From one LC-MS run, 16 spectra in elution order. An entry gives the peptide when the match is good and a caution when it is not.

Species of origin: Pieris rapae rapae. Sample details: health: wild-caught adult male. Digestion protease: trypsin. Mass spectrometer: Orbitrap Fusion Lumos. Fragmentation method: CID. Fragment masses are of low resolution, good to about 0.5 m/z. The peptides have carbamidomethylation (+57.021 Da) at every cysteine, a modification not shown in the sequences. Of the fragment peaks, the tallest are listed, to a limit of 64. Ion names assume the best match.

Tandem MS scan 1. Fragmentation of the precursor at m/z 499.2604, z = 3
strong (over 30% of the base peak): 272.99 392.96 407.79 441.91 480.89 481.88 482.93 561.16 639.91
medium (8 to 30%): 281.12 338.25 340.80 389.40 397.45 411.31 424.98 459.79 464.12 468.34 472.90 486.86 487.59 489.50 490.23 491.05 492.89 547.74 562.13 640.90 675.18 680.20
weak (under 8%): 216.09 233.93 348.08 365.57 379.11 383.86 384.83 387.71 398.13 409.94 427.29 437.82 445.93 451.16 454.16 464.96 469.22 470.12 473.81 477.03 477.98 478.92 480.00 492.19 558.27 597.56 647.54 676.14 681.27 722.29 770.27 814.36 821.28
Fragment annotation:
* 561.16 = y5
* 281.12 = y5++
* 821.28 = y7
* 411.31 = y7++
* 338.25 = b7++
* 216.09 = a2
* 272.99 = a3
* 675.18 = b7 or b13++
Best match: ENGSSSIM(ox)ISTILK
Match probability: 0.75

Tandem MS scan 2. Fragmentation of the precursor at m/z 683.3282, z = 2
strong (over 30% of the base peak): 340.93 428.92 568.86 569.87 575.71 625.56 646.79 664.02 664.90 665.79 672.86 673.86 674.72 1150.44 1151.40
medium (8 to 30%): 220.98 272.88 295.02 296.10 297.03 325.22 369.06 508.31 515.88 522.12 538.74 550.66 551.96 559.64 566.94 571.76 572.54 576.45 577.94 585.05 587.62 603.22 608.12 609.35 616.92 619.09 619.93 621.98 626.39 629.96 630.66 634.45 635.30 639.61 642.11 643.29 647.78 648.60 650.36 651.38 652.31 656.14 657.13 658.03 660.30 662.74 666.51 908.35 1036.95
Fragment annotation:
* 522.12 = y4
* 609.35 = y5
* 908.35 = y8
* 1150.44 = y12
* 575.71 = y12++
* 369.06 = b5-H2O
* 673.86 = precursor-H2O++
* 1151.40 = y12 isotope
Best match: SQGGGANNASYLAR
Match probability: 0.90

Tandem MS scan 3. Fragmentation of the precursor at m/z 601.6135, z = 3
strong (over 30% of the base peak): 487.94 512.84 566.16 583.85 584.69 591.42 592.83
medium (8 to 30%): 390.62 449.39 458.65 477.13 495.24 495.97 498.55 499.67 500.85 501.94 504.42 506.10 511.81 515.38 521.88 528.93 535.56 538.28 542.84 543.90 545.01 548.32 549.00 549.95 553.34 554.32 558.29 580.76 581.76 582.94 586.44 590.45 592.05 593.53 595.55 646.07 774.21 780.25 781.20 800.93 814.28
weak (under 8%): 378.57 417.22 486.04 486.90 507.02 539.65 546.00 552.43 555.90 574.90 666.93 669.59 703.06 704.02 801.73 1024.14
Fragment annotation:
* 814.28 = y7
* 774.21 = b8
* 495.24 = y4 or b10++
Best match: SGREDASANTGYVQGYK
Match probability: 0.90

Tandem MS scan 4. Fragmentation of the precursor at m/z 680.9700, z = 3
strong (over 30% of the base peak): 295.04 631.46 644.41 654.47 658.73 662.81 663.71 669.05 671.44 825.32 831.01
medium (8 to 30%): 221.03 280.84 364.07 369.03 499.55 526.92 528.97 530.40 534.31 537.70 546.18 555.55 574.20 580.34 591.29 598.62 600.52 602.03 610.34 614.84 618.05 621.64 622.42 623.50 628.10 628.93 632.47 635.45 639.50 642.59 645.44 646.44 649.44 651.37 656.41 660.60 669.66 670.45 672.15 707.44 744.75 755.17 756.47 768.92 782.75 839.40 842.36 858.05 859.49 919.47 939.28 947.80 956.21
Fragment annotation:
* 364.07 = y3
* 755.17 = y6
* 842.36 = y7
* 654.47 = y11++
* 600.52 = b11++
* 782.75 = b14++
* 839.40 = b15++
Best match: EAAHEPVYTSNSDYIGCK
Match probability: 0.98

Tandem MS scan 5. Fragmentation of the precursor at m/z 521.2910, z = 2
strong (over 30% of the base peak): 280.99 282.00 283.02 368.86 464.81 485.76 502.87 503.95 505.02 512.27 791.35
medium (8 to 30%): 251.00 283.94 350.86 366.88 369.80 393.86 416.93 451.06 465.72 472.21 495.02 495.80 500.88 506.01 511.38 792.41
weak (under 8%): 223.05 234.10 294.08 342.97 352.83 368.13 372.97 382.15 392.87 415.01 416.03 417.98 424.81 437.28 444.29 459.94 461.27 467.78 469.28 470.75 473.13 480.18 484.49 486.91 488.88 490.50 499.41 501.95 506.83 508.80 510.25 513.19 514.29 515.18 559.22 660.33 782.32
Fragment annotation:
* 444.29 = y4
* 660.33 = y6
* 791.35 = y7
* 464.81 = y8++
* 251.00 = b2
* 382.15 = b3
* 469.28 = b4
* 782.32 = b7
* 512.27 = precursor-H2O++
* 792.41 = y7 isotope
Best match: IHMSEAILK
Match probability: 0.90

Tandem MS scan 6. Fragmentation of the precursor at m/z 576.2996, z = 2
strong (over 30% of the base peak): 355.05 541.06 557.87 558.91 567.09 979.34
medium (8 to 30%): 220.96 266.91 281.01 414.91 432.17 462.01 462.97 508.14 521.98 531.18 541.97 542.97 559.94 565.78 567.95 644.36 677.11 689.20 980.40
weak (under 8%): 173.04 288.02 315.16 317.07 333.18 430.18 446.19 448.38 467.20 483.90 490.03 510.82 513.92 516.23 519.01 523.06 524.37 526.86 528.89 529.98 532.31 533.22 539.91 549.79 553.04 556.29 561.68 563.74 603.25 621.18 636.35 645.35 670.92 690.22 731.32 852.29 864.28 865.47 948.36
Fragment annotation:
* 333.18 = y3
* 432.17 = y4
* 531.18 = y5
* 644.36 = y6
* 979.34 = y9
* 173.04 = b2
* 288.02 = b3
* 508.14 = b5
* 621.18 = b6
* 948.36 = b9
* 315.16 = y3-H2O
* 603.25 = b6-H2O
* 317.07 = a4
* 567.09 = precursor-H2O++
* 532.31 = y5 isotope
* 645.35 = y6 isotope
* 980.40 = y9 isotope
Best match: TADGYIVVEGK
Match probability: 0.99

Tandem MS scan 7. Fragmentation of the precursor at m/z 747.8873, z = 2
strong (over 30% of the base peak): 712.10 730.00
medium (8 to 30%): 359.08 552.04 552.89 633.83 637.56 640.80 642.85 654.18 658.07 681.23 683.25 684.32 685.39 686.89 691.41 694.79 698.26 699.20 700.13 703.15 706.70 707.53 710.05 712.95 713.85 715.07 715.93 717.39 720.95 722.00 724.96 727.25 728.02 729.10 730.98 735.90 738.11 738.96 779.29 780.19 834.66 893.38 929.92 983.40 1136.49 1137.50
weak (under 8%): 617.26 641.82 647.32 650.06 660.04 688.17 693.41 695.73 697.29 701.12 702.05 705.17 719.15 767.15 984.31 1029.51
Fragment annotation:
* 359.08 = y3
* 779.29 = y7
* 983.40 = y9
* 642.85 = y12++
* 691.41 = y13++
* 1136.49 = b11
* 617.26 = b12++
* 698.26 = b7-H2O
* 738.96 = precursor-H2O++
* 780.19 = y7 isotope
* 984.31 = y9 isotope
* 1137.50 = b11 isotope
Best match: LPTTVGFPAHDPSR
Match probability: 0.90

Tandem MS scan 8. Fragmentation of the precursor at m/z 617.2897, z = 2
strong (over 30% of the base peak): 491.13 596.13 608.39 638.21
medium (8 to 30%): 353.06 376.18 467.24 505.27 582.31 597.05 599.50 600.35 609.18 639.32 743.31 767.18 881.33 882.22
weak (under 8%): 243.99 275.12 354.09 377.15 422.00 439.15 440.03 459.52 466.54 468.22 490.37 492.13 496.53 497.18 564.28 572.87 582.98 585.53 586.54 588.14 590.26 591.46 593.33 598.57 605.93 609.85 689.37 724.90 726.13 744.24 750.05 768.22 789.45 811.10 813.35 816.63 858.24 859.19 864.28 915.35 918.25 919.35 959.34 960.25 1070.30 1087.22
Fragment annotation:
* 275.12 = y2
* 376.18 = y3
* 491.13 = y4
* 638.21 = y5
* 767.18 = y6
* 881.33 = y7
* 505.27 = y8++
* 353.06 = b3
* 467.24 = b4
* 596.13 = b5
* 743.31 = b6
* 858.24 = b7
* 959.34 = b8
* 864.28 = y7-NH3
* 1070.30 = b9-NH3
* 439.15 = a4
* 608.39 = precursor-H2O++
* 354.09 = b3 isotope
* 377.15 = y3 isotope
* 468.22 = b4 isotope
* 492.13 = y4 isotope
* 597.05 = b5 isotope
* 639.32 = y5 isotope
* 744.24 = b6 isotope
* 768.22 = y6 isotope
* 859.19 = b7 isotope
* 882.22 = y7 isotope
* 960.25 = b8 isotope
Best match: (pyro)-QIQNEFDTQK
Match probability: 0.99

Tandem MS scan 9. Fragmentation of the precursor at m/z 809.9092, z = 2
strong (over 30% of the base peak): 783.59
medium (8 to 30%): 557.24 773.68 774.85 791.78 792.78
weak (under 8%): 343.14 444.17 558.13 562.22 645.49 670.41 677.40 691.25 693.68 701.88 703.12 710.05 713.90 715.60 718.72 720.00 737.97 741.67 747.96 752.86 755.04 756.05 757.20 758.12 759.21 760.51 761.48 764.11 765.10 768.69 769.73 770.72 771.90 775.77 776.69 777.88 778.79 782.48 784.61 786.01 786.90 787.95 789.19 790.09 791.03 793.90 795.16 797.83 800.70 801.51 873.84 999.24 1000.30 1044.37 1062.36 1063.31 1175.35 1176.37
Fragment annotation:
* 343.14 = y3
* 444.17 = y4
* 557.24 = y5
* 670.41 = y6
* 783.59 = y7
* 1062.36 = b10
* 1044.37 = b10-H2O
* 558.13 = y5 isotope
* 784.61 = y7 isotope
* 1063.31 = b10 isotope
Best match: SELSSDGCLIITAPR
Match probability: 0.99

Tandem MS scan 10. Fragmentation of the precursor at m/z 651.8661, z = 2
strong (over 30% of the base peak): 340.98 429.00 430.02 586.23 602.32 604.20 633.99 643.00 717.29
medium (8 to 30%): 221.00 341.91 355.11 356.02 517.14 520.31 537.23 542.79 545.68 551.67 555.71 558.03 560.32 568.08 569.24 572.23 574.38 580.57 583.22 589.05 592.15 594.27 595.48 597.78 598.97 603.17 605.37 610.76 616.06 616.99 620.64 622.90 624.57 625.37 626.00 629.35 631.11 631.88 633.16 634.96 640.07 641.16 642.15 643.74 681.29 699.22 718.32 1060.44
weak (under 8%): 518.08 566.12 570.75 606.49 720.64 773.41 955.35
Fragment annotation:
* 517.14 = y4
* 604.20 = y5
* 717.29 = y6
* 1060.44 = y9
* 595.48 = y10++
* 586.23 = b5
* 699.22 = b6
* 681.29 = b6-H2O
* 643.00 = precursor-H2O++
* 605.37 = y5 isotope
* 718.32 = y6 isotope
Best match: LEETLLSTLQR
Match probability: 0.99

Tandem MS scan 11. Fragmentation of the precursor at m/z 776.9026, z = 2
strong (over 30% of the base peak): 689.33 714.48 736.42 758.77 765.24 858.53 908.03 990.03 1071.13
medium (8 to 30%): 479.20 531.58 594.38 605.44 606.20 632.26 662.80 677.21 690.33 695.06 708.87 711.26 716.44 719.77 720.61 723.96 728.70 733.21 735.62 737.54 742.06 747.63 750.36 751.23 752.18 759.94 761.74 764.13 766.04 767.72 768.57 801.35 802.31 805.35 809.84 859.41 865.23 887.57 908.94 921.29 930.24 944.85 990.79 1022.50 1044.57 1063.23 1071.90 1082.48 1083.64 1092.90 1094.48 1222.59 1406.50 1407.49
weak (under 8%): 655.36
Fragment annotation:
* 632.26 = y6
* 689.33 = y7
* 802.31 = y8
* 1222.59 = y11
* 921.29 = b8
* 1022.50 = b9
* 1406.50 = b13
* 733.21 = b6-H2O
* 767.72 = precursor-H2O++
* 690.33 = y7 isotope
* 1407.49 = b13 isotope
Best match: GSWEYQIGTTLGIK
Match probability: 0.90

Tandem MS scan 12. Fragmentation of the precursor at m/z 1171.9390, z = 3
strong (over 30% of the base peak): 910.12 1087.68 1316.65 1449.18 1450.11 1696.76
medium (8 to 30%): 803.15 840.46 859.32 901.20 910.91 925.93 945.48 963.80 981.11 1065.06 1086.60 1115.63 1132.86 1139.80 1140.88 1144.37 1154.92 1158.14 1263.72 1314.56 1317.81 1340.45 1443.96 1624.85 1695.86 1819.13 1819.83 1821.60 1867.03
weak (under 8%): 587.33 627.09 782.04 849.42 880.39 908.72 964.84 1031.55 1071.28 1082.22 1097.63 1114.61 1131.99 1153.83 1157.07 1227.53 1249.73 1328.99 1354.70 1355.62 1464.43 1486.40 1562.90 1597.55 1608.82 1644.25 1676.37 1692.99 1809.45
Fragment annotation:
* 859.32 = y9
* 1086.60 = y11
* 910.12 = y18++
* 945.48 = y19++
* 1087.68 = y22++
* 1144.37 = y23++
* 1114.61 = b11
* 1227.53 = b12
* 1624.85 = b16
* 1695.86 = b17
* 925.93 = b19++
* 1140.88 = b23++
* 1131.99 = b23-H2O++
Best match: VKGTTDDLANVILGNLAPGNDDSFNISPVAVTASK
Match probability: 0.90

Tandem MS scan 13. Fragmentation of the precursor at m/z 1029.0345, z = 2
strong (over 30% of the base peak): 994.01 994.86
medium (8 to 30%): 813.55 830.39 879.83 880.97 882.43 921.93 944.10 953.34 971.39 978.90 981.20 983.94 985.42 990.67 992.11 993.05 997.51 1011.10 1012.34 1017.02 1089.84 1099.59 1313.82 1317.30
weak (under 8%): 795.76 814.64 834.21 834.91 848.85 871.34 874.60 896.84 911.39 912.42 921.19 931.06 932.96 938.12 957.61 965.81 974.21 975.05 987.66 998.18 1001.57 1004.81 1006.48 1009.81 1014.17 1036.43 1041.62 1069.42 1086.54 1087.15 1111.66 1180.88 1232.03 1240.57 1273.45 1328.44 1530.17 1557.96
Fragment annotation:
* 830.39 = y7
* 1086.54 = y9
* 921.93 = y15++
* 971.39 = b8
* 1099.59 = b9
* 1069.42 = y9-NH3
* 953.34 = b8-H2O
Best match: LTLQESLWQQALDDIQR
Match probability: 0.90

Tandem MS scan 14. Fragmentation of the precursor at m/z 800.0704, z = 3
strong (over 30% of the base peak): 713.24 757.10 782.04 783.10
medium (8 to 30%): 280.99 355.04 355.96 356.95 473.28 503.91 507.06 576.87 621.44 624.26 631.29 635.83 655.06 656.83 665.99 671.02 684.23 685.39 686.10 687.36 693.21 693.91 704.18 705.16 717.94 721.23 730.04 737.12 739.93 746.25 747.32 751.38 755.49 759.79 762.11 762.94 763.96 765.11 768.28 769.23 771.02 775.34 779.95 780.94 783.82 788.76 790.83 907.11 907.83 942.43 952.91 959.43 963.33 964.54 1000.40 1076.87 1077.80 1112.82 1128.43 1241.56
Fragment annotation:
* 473.28 = y4
* 635.83 = y11++
* 1128.43 = b10
* 1241.56 = b11
* 621.44 = b11++
* 907.11 = b16++
* 1112.82 = b20++
Best match: INCGQAEELIIQAENELNLAR
Match probability: 0.60

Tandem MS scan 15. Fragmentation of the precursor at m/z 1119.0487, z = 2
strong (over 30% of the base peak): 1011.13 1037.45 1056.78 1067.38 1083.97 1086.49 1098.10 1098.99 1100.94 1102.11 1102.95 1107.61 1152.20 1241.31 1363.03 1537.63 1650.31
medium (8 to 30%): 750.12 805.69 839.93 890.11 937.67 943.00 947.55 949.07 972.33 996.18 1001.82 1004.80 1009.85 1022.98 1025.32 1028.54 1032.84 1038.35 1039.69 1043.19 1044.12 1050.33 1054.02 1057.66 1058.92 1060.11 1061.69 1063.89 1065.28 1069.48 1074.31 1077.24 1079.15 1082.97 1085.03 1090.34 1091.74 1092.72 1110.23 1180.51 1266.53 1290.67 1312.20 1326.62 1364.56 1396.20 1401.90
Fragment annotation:
* 750.12 = y6
* 1065.28 = y9
* 1152.20 = y10
* 1364.56 = y12
* 972.33 = b10
* 1110.23 = precursor-H2O++
Best match: QDSASVITAVISSDIGYYYGK
Match probability: 0.45
Lower-ranked matches: QDSASVITAVISSDLGYYYGK (confidence 0.45)
I/L variants: identical fragment masses.

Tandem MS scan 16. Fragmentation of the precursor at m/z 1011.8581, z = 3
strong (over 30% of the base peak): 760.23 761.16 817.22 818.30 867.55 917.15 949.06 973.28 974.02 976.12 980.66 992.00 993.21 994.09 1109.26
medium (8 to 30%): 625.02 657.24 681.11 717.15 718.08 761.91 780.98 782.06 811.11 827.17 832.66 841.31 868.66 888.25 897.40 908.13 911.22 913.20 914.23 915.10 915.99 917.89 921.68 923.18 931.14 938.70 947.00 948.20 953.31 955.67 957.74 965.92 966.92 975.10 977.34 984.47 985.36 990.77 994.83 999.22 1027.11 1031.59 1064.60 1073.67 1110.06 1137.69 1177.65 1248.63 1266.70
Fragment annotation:
* 760.23 = y6
* 817.22 = y7
* 888.25 = y8
* 1177.65 = b12
* 1248.63 = b13
* 811.11 = b17++
* 867.55 = b18++
* 917.15 = b19++
* 973.28 = b20++
* 1073.67 = b22++
* 1109.26 = b23++
* 1137.69 = b24++
* 1064.60 = b11 or b22-H2O++
* 761.16 = y6 isotope
* 818.30 = y7 isotope
Best match: LPLGAAVEIEAIALSGDLVIAEAGPCPCAR
Match probability: 0.60